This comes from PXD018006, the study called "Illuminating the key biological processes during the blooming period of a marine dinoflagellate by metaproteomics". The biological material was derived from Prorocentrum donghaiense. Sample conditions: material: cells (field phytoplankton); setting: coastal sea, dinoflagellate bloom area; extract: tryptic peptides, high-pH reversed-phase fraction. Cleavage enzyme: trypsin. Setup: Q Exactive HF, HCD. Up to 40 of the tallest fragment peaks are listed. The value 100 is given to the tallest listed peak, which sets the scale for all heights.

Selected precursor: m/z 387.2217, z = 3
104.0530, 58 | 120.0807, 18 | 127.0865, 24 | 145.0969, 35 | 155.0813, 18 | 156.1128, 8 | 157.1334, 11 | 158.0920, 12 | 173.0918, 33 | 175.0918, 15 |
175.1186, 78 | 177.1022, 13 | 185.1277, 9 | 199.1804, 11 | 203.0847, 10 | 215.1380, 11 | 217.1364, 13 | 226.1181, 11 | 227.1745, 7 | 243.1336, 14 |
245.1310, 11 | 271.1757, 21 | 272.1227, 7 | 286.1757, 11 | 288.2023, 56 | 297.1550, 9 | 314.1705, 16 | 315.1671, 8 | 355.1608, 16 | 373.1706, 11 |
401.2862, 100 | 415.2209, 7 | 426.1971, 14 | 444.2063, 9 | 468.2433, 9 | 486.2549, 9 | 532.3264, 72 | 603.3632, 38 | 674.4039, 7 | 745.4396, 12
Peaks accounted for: y1 at 175.12 | y2 at 288.20 | y3 at 401.29 | y4 at 532.33 | y5 at 603.36 | y6 at 674.40 | y7 at 745.44 | b2 at 173.09 | b3 at 286.18 | b4 at 415.22 | b5 at 486.25 | y1-NH3 at 158.09 | y2-NH3 at 271.18 | b2-H2O at 155.08 | b5-H2O at 468.24 | a2 at 145.10 | internal AI-CO at 157.13 | internal AI at 185.13 | internal LL-CO at 199.18 | internal AM at 203.08 | internal IE-CO at 215.14 | internal ML-CO at 217.14 | internal LL at 227.17 | internal IE at 243.13 | internal ML at 245.13 | internal EAA at 272.12 | internal AIE at 314.17 | immonium M at 104.05
Candidate peptides: {"TAIEAAAMLLR": "secure"}
PTMs: none; Elemental formula: C50H90N14O15S; Matched intensity: 82%; Backbone bonds with an ion: 9 of 10; Precursor neutral mass: 1158.643 Da